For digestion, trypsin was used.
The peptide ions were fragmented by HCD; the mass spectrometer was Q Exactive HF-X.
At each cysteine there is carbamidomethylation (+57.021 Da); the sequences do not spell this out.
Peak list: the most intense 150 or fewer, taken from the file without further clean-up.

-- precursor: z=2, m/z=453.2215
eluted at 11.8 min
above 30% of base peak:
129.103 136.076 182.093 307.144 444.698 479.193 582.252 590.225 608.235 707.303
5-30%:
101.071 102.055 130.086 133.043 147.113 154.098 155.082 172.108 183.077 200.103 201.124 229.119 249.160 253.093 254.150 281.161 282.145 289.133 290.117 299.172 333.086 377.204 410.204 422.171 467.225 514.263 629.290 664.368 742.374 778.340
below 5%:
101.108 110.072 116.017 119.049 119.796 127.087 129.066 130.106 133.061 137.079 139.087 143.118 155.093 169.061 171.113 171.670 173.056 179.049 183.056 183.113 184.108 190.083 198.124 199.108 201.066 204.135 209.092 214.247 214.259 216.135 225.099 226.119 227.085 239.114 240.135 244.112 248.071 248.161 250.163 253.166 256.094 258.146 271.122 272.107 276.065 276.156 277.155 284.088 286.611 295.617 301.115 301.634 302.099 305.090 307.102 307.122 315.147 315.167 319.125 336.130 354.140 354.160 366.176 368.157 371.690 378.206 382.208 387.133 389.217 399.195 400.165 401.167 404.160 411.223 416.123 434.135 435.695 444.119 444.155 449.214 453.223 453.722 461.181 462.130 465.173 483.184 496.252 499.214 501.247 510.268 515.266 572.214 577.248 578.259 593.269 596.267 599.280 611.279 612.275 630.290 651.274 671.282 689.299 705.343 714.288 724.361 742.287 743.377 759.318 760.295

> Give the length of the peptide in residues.
7 residues.

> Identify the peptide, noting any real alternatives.
#1 YLDHTEK | firm, 99%

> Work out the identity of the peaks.
136.08,imm(Y)
129.10,y1-H2O
147.11,y1
249.16,a2
629.29,y5
130.09,y1-NH3
742.37,y6
102.06,imm(E)
377.20,y3
514.26,y4
110.07,imm(H)
611.28,y5-H2O
137.08,imm(Y) 13C
743.38,y6 13C
630.29,y5 13C
496.25,y4-H2O
724.36,y6-H2O
453.22,precursor^2
371.69,y6^2
101.11,imm(K)
250.16,a2 13C
277.16,b2
258.15,y2-H2O
453.72,precursor^2 13C
612.28,b5-H2O
515.27,y4 13C
378.21,y3 13C
315.15,y5^2
276.16,y2
130.11,y1-H2O 13C